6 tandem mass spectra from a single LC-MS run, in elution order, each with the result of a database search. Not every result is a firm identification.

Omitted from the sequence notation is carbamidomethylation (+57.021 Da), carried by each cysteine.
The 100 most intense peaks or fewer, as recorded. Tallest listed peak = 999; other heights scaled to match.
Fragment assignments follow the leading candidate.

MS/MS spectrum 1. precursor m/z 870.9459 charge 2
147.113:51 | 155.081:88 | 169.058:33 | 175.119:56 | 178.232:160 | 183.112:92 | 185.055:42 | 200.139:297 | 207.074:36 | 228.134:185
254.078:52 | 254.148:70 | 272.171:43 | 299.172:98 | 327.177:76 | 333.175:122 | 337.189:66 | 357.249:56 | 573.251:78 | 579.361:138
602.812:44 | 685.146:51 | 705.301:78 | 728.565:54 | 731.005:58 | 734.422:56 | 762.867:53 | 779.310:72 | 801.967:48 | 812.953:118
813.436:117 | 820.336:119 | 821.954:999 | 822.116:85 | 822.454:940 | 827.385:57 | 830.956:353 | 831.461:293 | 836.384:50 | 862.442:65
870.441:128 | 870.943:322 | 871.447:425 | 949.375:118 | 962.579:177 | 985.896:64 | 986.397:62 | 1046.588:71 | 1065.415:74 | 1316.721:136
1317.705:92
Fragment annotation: prec-H3PO4++ (821.954); prec-H3PO4++ 13C (822.454); prec++ 13C (871.447); prec++ (870.943); y9+ (962.579); y5+ (579.361); y12+ (1316.721); b10-NH3++ (573.251); b3-H3PO4+ (327.177); b6+ (779.310); y1+ (175.119); y2+ (272.171)
Leading candidate: TRS[+79.9663]PEQPGTKPPLPR, moderate / T[+79.9663]RSPEQPGTKPPLPR, very weak
Localization is not certain.
Protein match: Capping protein inhibiting regulator of actin like (Cracdl, E9Q3M9)
Location: 959-973

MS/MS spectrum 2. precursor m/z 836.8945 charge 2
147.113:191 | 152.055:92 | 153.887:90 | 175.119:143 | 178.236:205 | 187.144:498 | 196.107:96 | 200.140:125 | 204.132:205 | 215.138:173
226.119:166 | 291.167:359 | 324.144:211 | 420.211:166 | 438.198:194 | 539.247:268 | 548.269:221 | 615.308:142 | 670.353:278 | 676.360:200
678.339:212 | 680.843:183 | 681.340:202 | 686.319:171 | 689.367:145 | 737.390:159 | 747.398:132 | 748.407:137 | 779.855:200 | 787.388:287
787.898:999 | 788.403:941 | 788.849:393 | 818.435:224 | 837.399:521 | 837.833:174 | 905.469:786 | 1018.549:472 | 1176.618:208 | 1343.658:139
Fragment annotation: prec-H3PO4++ (787.898); prec-H3PO4++ 13C (788.403); y9+ (905.469); a2+ (187.144); y10+ (1018.549); y3+ (291.167); y8+ (818.435); y5+ (548.269); y12+ (1176.618); y2+ (204.132); y14-H3PO4++ 13C (681.340); y6+ (676.360); y1+ (147.113); y14-H3PO4++ (680.843); b2+ (215.138); y4+ (420.211); y15-H3PO4++ (737.390); y7+ (747.398); internal AK (200.140)
Leading candidate: TIS[+79.9663]DGTISAAKQESGK, very strong
Bonds covered: 12 of 15
Protein match: Formin-binding protein 1-like (Fnbp1l, Q8K012)
Location: 293-308
Order not shown by the fragments: T1-I2, S3-D4, G5-T6

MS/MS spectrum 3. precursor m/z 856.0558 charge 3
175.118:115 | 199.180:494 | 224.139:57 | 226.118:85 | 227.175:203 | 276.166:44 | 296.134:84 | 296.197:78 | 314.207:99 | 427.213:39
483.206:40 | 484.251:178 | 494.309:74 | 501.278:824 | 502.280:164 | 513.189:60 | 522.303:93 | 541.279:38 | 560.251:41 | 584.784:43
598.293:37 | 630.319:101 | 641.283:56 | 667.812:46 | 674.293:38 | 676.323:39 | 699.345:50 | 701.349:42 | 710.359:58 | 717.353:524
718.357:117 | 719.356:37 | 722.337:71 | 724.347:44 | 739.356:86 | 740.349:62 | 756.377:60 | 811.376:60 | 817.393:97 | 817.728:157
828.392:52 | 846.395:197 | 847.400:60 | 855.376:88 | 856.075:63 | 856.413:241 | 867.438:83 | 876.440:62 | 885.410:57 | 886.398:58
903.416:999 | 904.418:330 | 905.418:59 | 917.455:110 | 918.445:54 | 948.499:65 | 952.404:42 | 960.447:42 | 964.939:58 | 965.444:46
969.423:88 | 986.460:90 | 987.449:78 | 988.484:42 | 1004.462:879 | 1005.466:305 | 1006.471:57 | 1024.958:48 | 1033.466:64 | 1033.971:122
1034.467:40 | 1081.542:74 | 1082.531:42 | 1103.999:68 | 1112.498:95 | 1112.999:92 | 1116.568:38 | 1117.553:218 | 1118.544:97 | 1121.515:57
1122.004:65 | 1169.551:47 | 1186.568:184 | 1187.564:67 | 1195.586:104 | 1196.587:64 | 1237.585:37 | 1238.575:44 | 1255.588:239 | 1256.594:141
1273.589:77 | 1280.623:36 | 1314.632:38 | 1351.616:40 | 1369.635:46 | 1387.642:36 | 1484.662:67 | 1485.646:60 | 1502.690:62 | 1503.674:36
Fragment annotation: y8+ (903.416); y9+ (1004.462); y4+ (501.278); y6+ (717.353); a2+ (199.180); y8+ 13C (904.418); y9+ 13C (1005.466); y10+ (1117.553); b2+ (227.175); y7+ (846.395); y11-H3PO4+ (1186.568); y4-NH3+ (484.251); y4+ 13C (502.280); y6+ 13C (718.357); y1+ (175.118); b11+ (1195.586); y5+ (630.319); b3+ (314.207); b5+ (522.303); y9-H2O+ (986.460); b7+ (739.356); internal PQ (226.118); internal SAH (296.134); b3-H2O+ (296.197); y12-H3PO4+ (1273.589); a5+ (494.309); b10+ (1081.542); y11-H3PO4+ 13C (1187.564); b9-H2O+ (948.499); b11+ 13C (1196.587); y7+ 13C (847.400); y8+ 13C2 (905.418); y8-NH3+ (886.398); y21-H3PO4++ (1121.515); y8-H2O+ (885.410); y9+ 13C2 (1006.471); y7-H2O+ (828.392); y6-H2O+ (699.345); y2+ (276.166); b13-H3PO4++ (676.323); b10++ (541.279); b11++ (598.293); y6+ 13C2 (719.356); y13-H3PO4+ (1387.642)
Leading candidate: IISAHGCKVDNSS[+79.9663]LTGESEPQTR, strong / IISAHGCKVDNS[+79.9663]SLTGESEPQTR, very weak
Localization is not certain.
Bonds covered: 15 of 22
Protein match: Sodium/potassium-transporting ATPase subunit alpha-3 (Atp1a3, Q6PIC6)
Location: 195-217
Order not shown by the fragments: A4-H5, G6-C7, K8-D10, S12-S13, P20-Q21

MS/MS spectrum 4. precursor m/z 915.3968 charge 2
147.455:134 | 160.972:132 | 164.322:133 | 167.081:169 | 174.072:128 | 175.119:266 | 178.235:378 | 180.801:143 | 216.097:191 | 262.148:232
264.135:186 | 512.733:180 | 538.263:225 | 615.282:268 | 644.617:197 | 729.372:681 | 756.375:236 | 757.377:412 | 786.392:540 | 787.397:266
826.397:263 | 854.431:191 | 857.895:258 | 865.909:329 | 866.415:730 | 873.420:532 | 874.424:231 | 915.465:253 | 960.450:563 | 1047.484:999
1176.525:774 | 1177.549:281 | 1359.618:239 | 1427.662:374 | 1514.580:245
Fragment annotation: y10+ (1047.484); y11+ (1176.525); y6+ (729.372); y9+ (960.450); y7+ (786.392); y8+ (873.420); y5-NH3+ (615.282); y7+ 13C (787.397); y13-NH3+ (1359.618); y2+ (262.148); y8+ 13C (874.424); internal SQ (216.097)
Leading candidate: ASQS[+79.9663]SLESSSGPPCIRS, weak / AS[+79.9663]QSSLESSSGPPCIRS, very weak / ASQSS[+79.9663]LESSSGPPCIRS, very weak
Localization is not certain.
Protein match: Regulating synaptic membrane exocytosis protein 1 (Rims1, Q99NE5)
Location: 1447-1463

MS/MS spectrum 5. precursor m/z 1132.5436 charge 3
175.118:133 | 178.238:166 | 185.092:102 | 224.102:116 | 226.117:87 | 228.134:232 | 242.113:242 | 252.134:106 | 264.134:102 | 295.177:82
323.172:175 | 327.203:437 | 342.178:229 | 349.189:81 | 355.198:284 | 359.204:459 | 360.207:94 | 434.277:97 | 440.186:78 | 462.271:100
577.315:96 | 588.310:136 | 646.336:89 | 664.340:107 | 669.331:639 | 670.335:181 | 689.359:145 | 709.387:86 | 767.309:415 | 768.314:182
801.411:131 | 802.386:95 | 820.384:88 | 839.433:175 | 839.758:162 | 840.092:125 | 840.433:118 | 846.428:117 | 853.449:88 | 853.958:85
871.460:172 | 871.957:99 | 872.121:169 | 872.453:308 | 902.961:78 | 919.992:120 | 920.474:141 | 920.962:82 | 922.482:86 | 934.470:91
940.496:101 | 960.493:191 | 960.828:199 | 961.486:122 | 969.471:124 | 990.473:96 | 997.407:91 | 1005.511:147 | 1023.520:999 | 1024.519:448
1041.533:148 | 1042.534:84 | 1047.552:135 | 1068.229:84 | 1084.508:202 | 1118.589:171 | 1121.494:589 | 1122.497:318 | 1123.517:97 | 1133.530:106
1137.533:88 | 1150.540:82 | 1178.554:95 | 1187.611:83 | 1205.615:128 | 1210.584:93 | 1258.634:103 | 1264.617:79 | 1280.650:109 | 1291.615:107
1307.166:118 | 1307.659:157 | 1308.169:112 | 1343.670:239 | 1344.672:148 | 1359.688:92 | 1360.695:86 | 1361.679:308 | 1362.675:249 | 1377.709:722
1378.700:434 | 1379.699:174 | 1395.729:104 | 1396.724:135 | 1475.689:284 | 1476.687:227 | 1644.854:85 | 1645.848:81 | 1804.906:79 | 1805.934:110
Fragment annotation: y11-H3PO4+ (1023.520); y15-H3PO4+ (1377.709); y7-H3PO4+ (669.331); y11+ (1121.494); y3+ (359.204); y11-H3PO4+ 13C (1024.519); y7+ (767.309); y11+ 13C (1122.497); b14-H3PO4+ (1361.679); y15+ (1475.689); internal GLPS (355.198); b14-H3PO4+ 13C (1362.675); internal PSG (242.113); b2+ (228.134); b3+ (342.178); y15+ 13C (1476.687); b20-H3PO4++ (960.493); y7+ 13C (768.314); y7-H3PO4+ 13C (670.335); y9-H3PO4+ (839.433); y19-H3PO4++ (871.460); b11+ (1118.589); y15-H3PO4++ (689.359); b10+ (1047.552); y1+ (175.118); b12+ (1205.615); y20-H3PO4++ (919.992); y9-H3PO4+ 13C (840.433); internal PSG-H2O (224.102); y14-H3PO4+ (1280.650); y13+ (1291.615); internal PPG (252.134); b26++ (1258.634); internal SP (185.092); internal PPPGL (462.271); y19-H3PO4++ 13C (871.957); y3+ 13C (360.207); b9+ (934.470); y18-H3PO4+ (1644.854); b12-H2O+ (1187.611); y18-H3PO4+ 13C (1645.848); internal PPPG (349.189)
Leading candidate: LNNLSPASHLASSS[+79.9663]PPPGLPSGLPSGLPSGS[+79.9663]PSR, moderate / LNNLSPASHLASS[+79.9663]SPPPGLPSGLPSGLPSGS[+79.9663]PSR, very weak / LNNLSPASHLASSS[+79.9663]PPPGLPSGLPSGLPS[+79.9663]GSPSR, very weak
Localization is not certain.
Protein match: SRC kinase signaling inhibitor 1 (Srcin1, Q9QWI6)
Location: 362-395

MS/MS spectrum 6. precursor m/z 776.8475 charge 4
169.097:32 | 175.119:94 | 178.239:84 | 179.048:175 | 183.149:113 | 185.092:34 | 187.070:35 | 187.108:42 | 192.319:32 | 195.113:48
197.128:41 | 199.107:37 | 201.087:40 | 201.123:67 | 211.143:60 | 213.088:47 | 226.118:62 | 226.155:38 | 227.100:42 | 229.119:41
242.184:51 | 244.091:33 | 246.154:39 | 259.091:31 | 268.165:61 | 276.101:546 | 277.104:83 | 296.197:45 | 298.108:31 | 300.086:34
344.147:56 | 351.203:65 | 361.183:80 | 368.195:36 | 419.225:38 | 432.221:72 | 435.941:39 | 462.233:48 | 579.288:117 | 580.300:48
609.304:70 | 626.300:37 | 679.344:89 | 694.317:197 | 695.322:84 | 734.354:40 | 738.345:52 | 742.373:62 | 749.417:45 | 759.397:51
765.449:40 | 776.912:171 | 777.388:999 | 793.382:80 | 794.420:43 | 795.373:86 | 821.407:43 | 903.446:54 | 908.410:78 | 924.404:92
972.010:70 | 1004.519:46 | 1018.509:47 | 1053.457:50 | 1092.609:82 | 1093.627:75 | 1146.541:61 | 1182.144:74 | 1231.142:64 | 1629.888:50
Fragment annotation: y6+ (694.317); y5+ (579.288); y1+ (175.119); y6+ 13C (695.322); b10-H3PO4+ (1092.609); y7+ (793.382); y3+ (361.183); y8+ (908.410); y4+ (432.221); internal DLD (344.147); b7+ (765.449); b2+ (226.155)
Leading candidate: KPITPDLLMT[+79.9663]PS[+79.9663]DQGDVDLDVDFAADR, strong
Bonds covered: 9 of 26
Protein match: Sodium-dependent proline transporter (Slc6a7, Q6PGE7)
Location: 11-37
Order not shown by the fragments: K1-P2, I3-L7, L8-L19, A25-D26

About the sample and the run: The biological source of the sample is Mus musculus. Recorded for this sample: strain: C57; material: sensorimotor cortex homogenate; treatment: alpha-synuclein preformed fibrils; time: 3 months post-injection; extract: phosphopeptide enrichment (PolyMAC). The digest was prepared with trypsin. Fragment spectra were generated by HCD and measured on Orbitrap Fusion Lumos.